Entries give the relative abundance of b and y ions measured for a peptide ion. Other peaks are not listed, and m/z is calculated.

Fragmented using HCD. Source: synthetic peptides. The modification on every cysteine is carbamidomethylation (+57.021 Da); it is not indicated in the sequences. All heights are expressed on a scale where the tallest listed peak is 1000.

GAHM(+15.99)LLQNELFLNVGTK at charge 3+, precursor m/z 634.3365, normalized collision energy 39
peak 129.066 71 = b2
peak 147.113 224 = y1
peak 248.160 224 = y2
peak 263.626 25 = b5^2
peak 266.125 464 = b3
peak 305.182 893 = y3
peak 320.168 70 = b6^2
peak 404.250 671 = y4
peak 413.160 624 = b4
peak 441.219 42 = b8^2
peak 446.269 98 = y8^2
peak 505.740 69 = b9^2
peak 518.293 744 = y5
peak 526.244 783 = b5
peak 631.377 877 = y6
peak 639.328 629 = b6
peak 749.380 21 = b13^2
peak 767.387 257 = b7
peak 778.446 1000 = y7
peak 818.442 57 = y14^2
peak 881.430 132 = b8
peak 891.530 342 = y8
peak 1010.472 139 = b9
peak 1020.572 41 = y9
peak 1123.556 24 = b10
peak 1134.615 45 = y10

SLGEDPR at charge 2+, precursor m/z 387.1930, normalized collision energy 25
peak 175.119 53 = y1
peak 201.123 214 = b2
peak 258.145 25 = b3
peak 272.172 1000 = y2
peak 343.677 11 = y6^2
peak 387.187 25 = b4
peak 502.214 15 = b5
peak 516.241 17 = y4
peak 573.263 675 = y5
peak 686.347 5 = y6

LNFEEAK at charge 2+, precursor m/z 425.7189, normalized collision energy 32
peak 147.113 351 = y1
peak 218.150 1000 = y2
peak 228.134 537 = b2
peak 312.155 40 = y5^2
peak 347.193 517 = y3
peak 369.177 5 = y6^2
peak 375.203 28 = b3
peak 476.235 402 = y4
peak 504.245 4 = b4
peak 623.304 763 = y5
peak 633.288 30 = b5
peak 737.346 619 = y6

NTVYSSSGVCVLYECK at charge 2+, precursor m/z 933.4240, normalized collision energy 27
peak 216.098 452 = b2
peak 307.143 255 = y2
peak 315.166 641 = b3
peak 436.186 200 = y3
peak 478.230 183 = b4
peak 565.262 58 = b5
peak 599.249 351 = y4
peak 712.333 314 = y5
peak 776.345 91 = y13^2
peak 811.402 100 = y6
peak 971.432 490 = y7
peak 1070.501 203 = y8
peak 1127.522 532 = y9
peak 1214.554 481 = y10
peak 1301.586 548 = y11
peak 1388.618 901 = y12
peak 1551.682 1000 = y13

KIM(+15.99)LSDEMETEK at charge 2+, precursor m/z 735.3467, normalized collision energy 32
peak 147.113 821 = y1
peak 242.186 362 = b2
peak 276.155 473 = y2
peak 377.203 886 = y3
peak 389.222 245 = b3
peak 502.306 171 = b4
peak 506.246 357 = y4
peak 589.338 66 = b5
peak 597.773 57 = b10^2
peak 614.757 76 = y10^2
peak 637.286 409 = y5
peak 671.299 63 = y11^2
peak 704.365 196 = b6
peak 766.329 393 = y6
peak 833.407 425 = b7
peak 881.356 373 = y7
peak 964.448 356 = b8
peak 968.388 1000 = y8
peak 1081.472 773 = y9
peak 1093.490 333 = b9
peak 1194.538 132 = b10
peak 1228.507 716 = y10
peak 1323.581 136 = b11
peak 1341.591 310 = y11

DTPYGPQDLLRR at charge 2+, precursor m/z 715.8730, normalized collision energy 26
peak 175.119 36 = y1
peak 449.267 4 = y7^2
peak 477.778 13 = y8^2
peak 534.219 4 = b5
peak 557.388 79 = y4
peak 559.309 7 = y9^2
peak 607.836 138 = y10^2
peak 658.359 1000 = y11^2
peak 672.415 4 = y5
peak 874.358 23 = b8
peak 1256.627 24 = b11

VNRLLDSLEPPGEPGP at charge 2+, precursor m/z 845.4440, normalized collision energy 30
peak 116.071 122 = y1
peak 173.092 203 = y2
peak 270.145 1000 = y3
peak 370.220 10 = b3
peak 399.187 10 = y4
peak 483.304 10 = b4
peak 553.262 49 = y6
peak 569.317 13 = b10^2
peak 596.388 30 = b5
peak 650.314 726 = y7
peak 710.875 15 = b13^2
peak 711.415 161 = b6
peak 798.447 15 = b7
peak 911.531 75 = b8
peak 1040.573 730 = b9
peak 1137.626 37 = b10
peak 1291.700 47 = b12
peak 1420.743 592 = b13

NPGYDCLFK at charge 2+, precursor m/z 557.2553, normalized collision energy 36
peak 147.113 653 = y1
peak 212.103 310 = b2
peak 269.124 1000 = b3
peak 294.181 439 = y2
peak 500.234 432 = y8^2
peak 567.296 398 = y4
peak 682.323 377 = y5
peak 902.408 543 = y7
peak 999.460 165 = y8